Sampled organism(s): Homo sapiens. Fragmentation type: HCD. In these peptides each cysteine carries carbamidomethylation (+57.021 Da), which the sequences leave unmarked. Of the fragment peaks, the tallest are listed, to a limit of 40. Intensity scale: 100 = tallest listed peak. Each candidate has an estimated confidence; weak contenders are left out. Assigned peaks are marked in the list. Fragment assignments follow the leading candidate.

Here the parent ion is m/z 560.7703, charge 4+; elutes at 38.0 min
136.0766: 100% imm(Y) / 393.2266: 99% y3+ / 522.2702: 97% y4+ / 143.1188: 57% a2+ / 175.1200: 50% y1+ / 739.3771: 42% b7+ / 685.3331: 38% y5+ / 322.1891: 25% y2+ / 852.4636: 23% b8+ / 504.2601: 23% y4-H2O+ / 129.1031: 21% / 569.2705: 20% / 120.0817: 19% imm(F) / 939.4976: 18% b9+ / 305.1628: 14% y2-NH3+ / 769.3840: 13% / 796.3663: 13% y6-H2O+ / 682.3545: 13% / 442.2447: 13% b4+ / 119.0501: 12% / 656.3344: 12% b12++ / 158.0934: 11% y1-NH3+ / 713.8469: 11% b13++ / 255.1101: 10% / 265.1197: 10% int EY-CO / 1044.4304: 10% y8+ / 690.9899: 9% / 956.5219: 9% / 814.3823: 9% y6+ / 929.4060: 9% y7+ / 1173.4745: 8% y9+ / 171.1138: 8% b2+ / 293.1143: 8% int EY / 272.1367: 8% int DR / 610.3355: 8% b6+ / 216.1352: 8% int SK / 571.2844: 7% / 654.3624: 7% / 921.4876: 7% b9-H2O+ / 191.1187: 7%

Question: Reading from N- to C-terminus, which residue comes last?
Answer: R (arginine).

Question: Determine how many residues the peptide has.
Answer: Its length is 19 residues.

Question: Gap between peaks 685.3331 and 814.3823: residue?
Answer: Delta = 129.0492; match: glutamate (E) (residue mass 129.0426).

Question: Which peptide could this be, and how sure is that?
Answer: GIDRPAELSKEDDEYEAFR
Estimated confidence: 0.99

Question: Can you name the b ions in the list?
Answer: b2, b4, b6, b7, b8, b9, b12 and b13.

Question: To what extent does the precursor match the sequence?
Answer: The mass error is +5.7 ppm, as the calculated m/z is 560.7671.